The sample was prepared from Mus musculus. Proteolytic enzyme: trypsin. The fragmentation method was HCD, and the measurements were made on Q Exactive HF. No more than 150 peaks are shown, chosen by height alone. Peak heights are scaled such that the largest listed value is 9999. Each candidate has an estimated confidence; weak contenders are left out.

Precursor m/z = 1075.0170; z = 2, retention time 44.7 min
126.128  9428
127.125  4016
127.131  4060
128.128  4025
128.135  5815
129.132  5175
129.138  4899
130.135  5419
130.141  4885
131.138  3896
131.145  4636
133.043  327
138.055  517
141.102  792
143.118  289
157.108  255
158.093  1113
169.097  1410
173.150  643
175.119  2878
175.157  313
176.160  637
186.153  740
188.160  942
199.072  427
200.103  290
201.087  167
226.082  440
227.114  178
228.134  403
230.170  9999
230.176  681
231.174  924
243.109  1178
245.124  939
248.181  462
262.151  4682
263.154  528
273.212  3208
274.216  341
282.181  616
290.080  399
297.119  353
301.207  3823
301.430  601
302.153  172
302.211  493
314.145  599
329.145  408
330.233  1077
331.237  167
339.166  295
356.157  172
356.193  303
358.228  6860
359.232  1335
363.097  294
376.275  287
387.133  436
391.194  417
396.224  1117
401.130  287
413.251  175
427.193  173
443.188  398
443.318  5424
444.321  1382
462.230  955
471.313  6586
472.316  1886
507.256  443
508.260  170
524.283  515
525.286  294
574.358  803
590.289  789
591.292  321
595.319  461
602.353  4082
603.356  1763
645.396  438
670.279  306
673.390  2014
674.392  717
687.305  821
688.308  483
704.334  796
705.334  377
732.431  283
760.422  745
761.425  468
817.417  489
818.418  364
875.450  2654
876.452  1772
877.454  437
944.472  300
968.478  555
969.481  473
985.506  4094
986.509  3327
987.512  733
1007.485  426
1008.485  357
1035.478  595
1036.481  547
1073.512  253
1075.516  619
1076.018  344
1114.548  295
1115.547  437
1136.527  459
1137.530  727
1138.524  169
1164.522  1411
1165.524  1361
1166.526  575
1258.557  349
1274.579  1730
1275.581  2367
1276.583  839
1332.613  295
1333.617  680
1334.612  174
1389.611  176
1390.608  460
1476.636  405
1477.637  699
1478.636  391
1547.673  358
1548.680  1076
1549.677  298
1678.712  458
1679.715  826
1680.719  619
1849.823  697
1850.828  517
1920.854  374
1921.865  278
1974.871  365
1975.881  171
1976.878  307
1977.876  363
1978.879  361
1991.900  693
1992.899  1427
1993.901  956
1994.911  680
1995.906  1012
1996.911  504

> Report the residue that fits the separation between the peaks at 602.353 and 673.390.
Delta = 71.037; match: alanine (A) (residue mass 71.037).

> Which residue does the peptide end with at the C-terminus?
R (arginine).

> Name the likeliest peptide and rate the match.
(tmt)-AGIMASDC(cam)EPALNQAESR (confidence 0.99)

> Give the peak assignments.
tag ion at 230.170; reporter at 126.128; b2+ at 358.228; b3+ at 471.313; reporter at 128.135; a3+ at 443.318; reporter at 130.135; reporter at 129.132; reporter at 129.138; reporter at 130.141; y2+ at 262.151; reporter at 131.145; y9+ at 985.506; b4+ at 602.353; reporter at 127.131; reporter at 128.128; reporter at 127.125; reporter at 131.138; b1+ at 301.207; y9+ iso1 at 986.509; a1+ at 273.212; y1+ at 175.119; b7+ at 875.450; y11+ iso1 at 1275.581; b5+ at 673.390; b3+ iso1 at 472.316; b7+ iso1 at 876.452; b4+ iso1 at 603.356; y11+ at 1274.579; b9+ at 1164.522; int PA at 169.097; a3+ iso1 at 444.321; b9+ iso1 at 1165.524; b2+ iso1 at 359.232; int NQ at 243.109; int PALN at 396.224; y1-NH3+ at 158.093; a2+ at 330.233; y4+ at 462.230; y2-NH3+ at 245.124; tag ion iso1 at 231.174; y11+ iso2 at 1276.583; y15+ iso1 at 1679.715; y6-NH3+ at 687.305; a4+ at 574.358; y6+ at 704.334; int PA-CO at 141.102; y5+ at 590.289; b6+ at 760.422; y9+ iso2 at 987.512; b5+ iso1 at 674.392; y13+ iso1 at 1477.637; y15+ iso2 at 1680.719; int PAL at 282.181; int NQA at 314.145; b8+ at 1035.478; b9+ iso2 at 1166.526; y9-NH3+ at 968.478; b8+ iso1 at 1036.481; y2+ iso1 at 263.154; int PALNQ at 524.283; b1+ iso1 at 302.211; y7+ at 817.417; y6-NH3+ iso1 at 688.308; y9-NH3+ iso1 at 969.481; b6+ iso1 at 761.425; int PALNQA at 595.319; a9+ at 1136.527; y15+ at 1678.712; a5+ at 645.396; b7+ iso2 at 877.454; int C(cam)EP at 387.133; a8+ at 1007.485; y3+ at 391.194; int QAE at 329.145; y13+ at 1476.636; int LN at 228.134; int C(cam)E at 290.080; int NQAE at 443.188; y13+ iso2 at 1478.636; y6+ iso1 at 705.334; y7+ iso1 at 818.418; y14+ at 1547.673; a8+ iso1 at 1008.485; a1+ iso1 at 274.216; immonium C(cam) at 133.043; y5+ iso1 at 591.292; int LNQ at 356.193; b11+ at 1332.613; y10+ at 1114.548; int PALNQ iso1 at 525.286; int SDC(cam) at 363.097; int QA at 200.103; a6+ at 732.431; y1-H2O+ at 157.108; y12+ at 1389.611; int GIM at 302.153; int AE at 201.087; a2+ iso1 at 331.237